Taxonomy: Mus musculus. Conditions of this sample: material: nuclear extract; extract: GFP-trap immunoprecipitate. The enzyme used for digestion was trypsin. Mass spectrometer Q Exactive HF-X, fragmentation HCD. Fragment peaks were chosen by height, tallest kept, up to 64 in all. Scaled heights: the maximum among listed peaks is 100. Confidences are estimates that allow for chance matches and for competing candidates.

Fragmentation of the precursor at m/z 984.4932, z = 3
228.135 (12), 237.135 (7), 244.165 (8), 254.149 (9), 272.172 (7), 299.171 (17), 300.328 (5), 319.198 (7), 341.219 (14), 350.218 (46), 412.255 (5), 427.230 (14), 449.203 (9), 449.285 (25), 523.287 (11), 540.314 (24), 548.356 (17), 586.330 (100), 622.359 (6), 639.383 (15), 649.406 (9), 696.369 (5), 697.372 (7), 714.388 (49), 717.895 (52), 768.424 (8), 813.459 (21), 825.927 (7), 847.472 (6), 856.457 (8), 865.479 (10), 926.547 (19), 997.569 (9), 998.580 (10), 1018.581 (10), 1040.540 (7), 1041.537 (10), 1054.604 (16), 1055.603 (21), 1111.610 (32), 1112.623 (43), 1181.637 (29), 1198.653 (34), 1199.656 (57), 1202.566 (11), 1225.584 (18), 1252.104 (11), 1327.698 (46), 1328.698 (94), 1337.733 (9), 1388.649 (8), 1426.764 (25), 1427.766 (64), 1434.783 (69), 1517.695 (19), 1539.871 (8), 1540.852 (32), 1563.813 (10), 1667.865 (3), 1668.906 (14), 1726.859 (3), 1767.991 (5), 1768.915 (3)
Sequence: VIHVVTSEMDNYEPGVYTEKVLEATK (high, 90%)
Modifications: none; Formula: C131H207N31O44S; Calculated monoisotopic mass: 2950.4634 Da; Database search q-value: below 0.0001; Species: Mus musculus; Precursor neutral mass: 2950.458 Da
Ions assigned: y3 (319.198), y9 (1018.581), y10 (1181.637), y12 (1337.733), y13 (1434.783), y13²⁺ (717.895), y14 (1563.813), y21²⁺ (1202.566), y22²⁺ (1252.104), b3 (350.218), b4 (449.285), b5 (548.356), b6 (649.406), b8 (865.479), b11 (1225.584), b12 (1388.649), b13 (1517.695), b8-H2O (847.472), int(PGV) (254.149)